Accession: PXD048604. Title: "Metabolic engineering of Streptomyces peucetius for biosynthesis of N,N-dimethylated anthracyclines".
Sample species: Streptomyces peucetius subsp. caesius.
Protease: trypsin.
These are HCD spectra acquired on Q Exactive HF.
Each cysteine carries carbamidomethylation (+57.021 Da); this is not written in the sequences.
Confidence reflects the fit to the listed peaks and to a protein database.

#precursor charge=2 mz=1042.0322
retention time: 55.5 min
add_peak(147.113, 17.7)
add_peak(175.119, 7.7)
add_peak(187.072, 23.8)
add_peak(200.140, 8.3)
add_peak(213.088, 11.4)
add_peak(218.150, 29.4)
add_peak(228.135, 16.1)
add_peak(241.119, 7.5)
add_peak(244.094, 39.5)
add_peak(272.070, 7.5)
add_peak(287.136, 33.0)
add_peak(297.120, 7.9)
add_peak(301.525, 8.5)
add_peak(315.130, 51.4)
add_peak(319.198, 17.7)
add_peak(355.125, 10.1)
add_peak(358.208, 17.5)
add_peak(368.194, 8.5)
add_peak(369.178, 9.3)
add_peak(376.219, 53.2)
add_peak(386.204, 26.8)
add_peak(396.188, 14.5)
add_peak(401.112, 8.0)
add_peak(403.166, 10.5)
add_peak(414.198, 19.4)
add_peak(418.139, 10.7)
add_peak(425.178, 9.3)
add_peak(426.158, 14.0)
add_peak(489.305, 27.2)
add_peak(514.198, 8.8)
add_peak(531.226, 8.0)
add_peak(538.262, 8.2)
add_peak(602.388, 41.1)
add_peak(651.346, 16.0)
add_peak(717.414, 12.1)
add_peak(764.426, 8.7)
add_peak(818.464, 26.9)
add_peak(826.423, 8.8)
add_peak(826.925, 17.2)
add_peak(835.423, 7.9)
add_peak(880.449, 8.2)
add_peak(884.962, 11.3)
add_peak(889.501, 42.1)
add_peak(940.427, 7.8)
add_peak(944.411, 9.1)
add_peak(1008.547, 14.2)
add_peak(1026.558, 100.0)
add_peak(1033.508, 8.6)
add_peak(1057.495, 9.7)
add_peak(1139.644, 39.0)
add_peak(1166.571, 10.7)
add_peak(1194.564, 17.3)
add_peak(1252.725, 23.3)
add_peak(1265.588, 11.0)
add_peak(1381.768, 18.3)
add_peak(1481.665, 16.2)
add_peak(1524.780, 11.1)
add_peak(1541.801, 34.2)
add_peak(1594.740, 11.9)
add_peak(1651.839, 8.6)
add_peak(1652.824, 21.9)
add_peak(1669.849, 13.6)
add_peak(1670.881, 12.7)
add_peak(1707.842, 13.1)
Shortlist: {"GEGAVQCELIHATDLLGTAK": 0.99}
Mass error: +4.0 ppm
Explained intensity: 86%
Bond coverage: 18 of 19
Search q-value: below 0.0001
Observed mass: 2082.050 Da
Ion assignments:
ion	m/z
y1	147.113
y2	218.150
y3	319.198
y4	376.219
y5	489.305
y6	602.388
y7	717.414
y8	818.464
y9	889.501
y10	1026.558
y11	1139.644
y12	1252.725
y13	1381.768
y14	1541.801
y15	1669.849
y15(2+)	835.423
y16(2+)	884.962
b2	187.072
b3	244.094
b4	315.130
b5	414.198
b9	944.411
b10	1057.495
b11	1194.564
b12	1265.588
b14	1481.665
b15	1594.740
b16	1707.842
y2-H2O	200.140
y4-H2O	358.208
y10-H2O	1008.547
y14-NH3	1524.780
y15-H2O	1651.839
y15-NH3	1652.824
y15-H2O(2+)	826.423
y15-NH3(2+)	826.925
b4-H2O	297.120
b5-H2O	396.188
a4	287.136
a5	386.204
a11	1166.571
parent-NH3(2+)	1033.508
int. VQ	228.135
int. CEL	403.166
int. QCE	418.139
int. HATD	425.178
int. QCEL	531.226